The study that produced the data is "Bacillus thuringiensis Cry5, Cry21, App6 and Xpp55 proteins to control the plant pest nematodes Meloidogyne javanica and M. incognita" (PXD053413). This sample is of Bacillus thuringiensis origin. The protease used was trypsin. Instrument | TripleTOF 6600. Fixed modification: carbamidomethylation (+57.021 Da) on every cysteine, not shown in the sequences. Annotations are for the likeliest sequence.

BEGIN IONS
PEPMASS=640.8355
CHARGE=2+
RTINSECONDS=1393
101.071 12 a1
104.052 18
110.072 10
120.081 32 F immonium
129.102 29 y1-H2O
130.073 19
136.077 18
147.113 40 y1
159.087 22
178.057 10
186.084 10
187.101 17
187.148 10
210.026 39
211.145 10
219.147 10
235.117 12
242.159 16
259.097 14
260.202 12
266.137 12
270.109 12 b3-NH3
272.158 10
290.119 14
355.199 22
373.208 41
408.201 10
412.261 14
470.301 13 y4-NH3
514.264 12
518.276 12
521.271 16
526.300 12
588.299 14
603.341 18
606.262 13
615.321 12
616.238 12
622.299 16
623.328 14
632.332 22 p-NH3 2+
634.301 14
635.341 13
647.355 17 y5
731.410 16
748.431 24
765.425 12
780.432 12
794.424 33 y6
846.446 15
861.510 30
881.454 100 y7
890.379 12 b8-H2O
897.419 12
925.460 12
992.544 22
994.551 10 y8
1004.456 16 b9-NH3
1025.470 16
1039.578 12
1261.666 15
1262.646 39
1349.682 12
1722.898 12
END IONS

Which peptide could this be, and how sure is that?
QGTISFCNLLK, firm